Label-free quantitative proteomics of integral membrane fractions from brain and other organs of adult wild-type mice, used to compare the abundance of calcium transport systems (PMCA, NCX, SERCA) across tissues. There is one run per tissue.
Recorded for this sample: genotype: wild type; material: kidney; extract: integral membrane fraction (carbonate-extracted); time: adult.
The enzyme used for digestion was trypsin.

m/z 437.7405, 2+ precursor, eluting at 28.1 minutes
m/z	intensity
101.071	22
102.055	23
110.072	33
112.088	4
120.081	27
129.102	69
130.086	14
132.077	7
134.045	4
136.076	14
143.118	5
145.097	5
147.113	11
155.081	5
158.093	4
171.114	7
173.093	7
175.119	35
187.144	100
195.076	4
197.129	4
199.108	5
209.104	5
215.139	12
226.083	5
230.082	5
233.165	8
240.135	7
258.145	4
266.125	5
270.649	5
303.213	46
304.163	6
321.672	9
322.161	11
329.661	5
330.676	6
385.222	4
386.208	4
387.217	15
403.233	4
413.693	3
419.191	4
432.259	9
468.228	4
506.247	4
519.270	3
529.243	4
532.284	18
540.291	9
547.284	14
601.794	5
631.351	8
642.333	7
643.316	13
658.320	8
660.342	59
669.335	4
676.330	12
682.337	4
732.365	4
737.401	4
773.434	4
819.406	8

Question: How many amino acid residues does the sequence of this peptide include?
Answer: Length: 7 residues.

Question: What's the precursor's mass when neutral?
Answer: Take the m/z, subtract 1.00728, multiply what remains by 2, and you get 873.466 Da.

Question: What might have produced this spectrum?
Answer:
1. TLQNDKR - 0.98

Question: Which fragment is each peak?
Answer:
ion	m/z
a2	187.144
y5	660.342
y2	303.213
y1	175.119
imm(Q)	101.071
y4	532.284
y6^2+	387.217
y5-17	643.316
b2	215.139
y5-17^2+	322.161
y5-18^2+	321.672
y5-18	642.333
y5^2+	330.676
y1-17	158.093
b2-18	197.129
imm(R-17)	112.088
y6	773.434

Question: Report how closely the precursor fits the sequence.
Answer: Against the calculated m/z of 437.7407, the error is -0.4 ppm.

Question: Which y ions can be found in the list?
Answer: y1, y2, y4, y5 and y6.

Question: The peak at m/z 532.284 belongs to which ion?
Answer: The peak at m/z 532.284 is assigned to y4, which represents the last 4 residues (NDKR), charge 1+.

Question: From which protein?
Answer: Phospholipid scramblase 2 (Plscr2, Q9DCW2), residues 216 to 222.